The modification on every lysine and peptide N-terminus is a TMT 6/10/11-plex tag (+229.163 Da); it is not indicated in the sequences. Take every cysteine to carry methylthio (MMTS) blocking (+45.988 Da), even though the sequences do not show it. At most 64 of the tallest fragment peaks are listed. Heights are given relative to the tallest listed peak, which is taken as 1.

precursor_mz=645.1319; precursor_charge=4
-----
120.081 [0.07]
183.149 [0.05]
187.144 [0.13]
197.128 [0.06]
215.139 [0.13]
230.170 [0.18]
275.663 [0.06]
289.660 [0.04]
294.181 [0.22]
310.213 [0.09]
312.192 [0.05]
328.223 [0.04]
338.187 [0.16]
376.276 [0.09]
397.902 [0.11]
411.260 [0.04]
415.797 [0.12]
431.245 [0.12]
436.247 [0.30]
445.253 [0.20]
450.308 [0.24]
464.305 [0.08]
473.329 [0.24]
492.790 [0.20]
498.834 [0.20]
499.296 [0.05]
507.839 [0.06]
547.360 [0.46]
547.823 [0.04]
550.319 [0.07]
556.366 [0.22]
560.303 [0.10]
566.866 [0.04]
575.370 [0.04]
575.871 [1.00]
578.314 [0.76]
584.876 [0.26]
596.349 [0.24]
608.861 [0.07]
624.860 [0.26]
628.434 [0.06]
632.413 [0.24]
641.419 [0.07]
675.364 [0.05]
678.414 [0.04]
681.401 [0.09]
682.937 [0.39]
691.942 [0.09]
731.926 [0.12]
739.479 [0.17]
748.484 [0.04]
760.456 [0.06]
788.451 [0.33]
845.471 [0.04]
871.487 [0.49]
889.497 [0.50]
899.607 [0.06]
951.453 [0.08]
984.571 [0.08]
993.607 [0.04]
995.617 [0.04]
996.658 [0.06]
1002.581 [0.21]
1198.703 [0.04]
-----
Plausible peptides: {"NSFPITIITLGPPS(ph)KPK": "near certain, 99%"}
Mods: phosphorylation on S14
Elemental formula: C109[13C]12H201N23[15N]3O32P
Explained intensity: 78%
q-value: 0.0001
From protein: Titin (Ttn, A2ASS6)
Protein positions: 29434-29450
Organism: Mus musculus
Measured neutral mass: 2576.498 Da
Order not fixed by the main ion series: N1-S2
Peak annotations: immonium F 120.081, int(IT-CO) 187.144, int(IT-H2O) 197.128, int(IT) 215.139, whole tag 230.170, int(PIT-H2O) 294.181, int(ITI-H2O) 310.213, int(PIT) 312.192, int(ITI) 328.223, y(1) 376.276, y(6)^3 397.902, y(3)^2 415.797, b(2) 431.245, y(4)-H3PO4^2 450.308, y(2) 473.329, y(5)-H3PO4^2 498.834, y(4)^2 499.296, y(6)-H3PO4^2 547.360, y(5)^2 547.823, a(3) 550.319, b(3)-H2O 560.303, y(7)-H3PO4^2 575.871, b(3) 578.314, y(6)^2 596.349, y(7)^2 624.860, y(8)-H3PO4^2 632.413, b(4) 675.364, y(8)^2 681.401, y(9)-H3PO4^2 682.937, y(9)^2 731.926, y(10)-H3PO4^2 739.479, a(5) 760.456, b(5) 788.451, b(6)-H2O 871.487, b(6) 889.497, y(4)-H3PO4 899.607, b(7)-H2O 984.571, y(5)-H3PO4 996.658, b(7) 1002.581, b(9)-H2O 1198.703

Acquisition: Organism(s): Mus musculus. Sample details: strain: C57BL/6J; material: quadriceps muscle; extract: TiO2 phosphopeptide enrichment (acetyl-lysine flow-through); sex: male; mixed groups: young, aged, aged + Corylin, pooled reference. The proteins underwent trypsin digestion. MS used: Orbitrap Fusion Lumos.